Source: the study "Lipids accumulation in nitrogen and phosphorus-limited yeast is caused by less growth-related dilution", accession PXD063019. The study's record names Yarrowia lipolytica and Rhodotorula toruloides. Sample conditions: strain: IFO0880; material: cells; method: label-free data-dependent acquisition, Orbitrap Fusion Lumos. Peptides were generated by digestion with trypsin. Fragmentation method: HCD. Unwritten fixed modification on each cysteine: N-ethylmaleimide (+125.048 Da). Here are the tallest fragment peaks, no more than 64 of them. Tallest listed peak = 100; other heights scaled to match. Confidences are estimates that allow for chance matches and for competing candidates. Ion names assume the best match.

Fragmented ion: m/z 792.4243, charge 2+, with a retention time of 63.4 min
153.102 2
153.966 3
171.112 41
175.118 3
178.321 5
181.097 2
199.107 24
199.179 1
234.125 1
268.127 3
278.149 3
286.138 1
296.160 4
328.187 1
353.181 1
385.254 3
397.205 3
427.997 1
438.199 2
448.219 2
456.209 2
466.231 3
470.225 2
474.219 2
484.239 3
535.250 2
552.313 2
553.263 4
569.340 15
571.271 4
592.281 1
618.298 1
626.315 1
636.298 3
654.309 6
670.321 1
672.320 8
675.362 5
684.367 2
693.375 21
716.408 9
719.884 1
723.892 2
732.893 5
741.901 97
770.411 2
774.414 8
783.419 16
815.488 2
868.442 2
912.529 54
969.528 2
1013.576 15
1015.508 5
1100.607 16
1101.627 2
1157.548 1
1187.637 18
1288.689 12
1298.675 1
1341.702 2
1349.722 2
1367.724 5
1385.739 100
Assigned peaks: y1 +R (175.118) | y3 +PL (385.254) | y5 +PS (569.340) | y6 +F (716.408) | y8 +PV (912.529) | y9 +T (1013.576) | y10 +S (1100.607) | y11 +S (1187.637) | y12 +T (1288.689) | y13 +P (1385.739) | y13(2+) (693.375) | y14(2+) +P (741.901) | b2 +TP (199.107) | b3 +P (296.160) | b4 +T (397.205) | b5 +S (484.239) | b6 +S (571.271) | b7 +T (672.320) | b9 +PV (868.442) | b10 +F (1015.508) | y5-NH3 (552.313) | y13-H2O (1367.724) | y13-H2O(2+) (684.367) | y14-H2O(2+) (732.893) | b2-H2O (181.097) | b3-H2O (278.149) | b5-H2O (466.231) | b6-H2O (553.263) | b7-H2O (654.309) | a2 (171.112) | precursor-H2O(2+) (783.419) | PTS-H2O internal (268.127) | PTS internal (286.138) | PPTSS internal (470.225) | PTSST internal (474.219)
Call: TPPTSSTPVFPSPLR
Conf.: very high, 99%
Modified residues: none
Mass error: -0.9 ppm
Bond coverage: 11 of 14
Taxon: Rhodotorula toruloides
Stretches of unproven order: P8-V9, P11-S12, P13-L14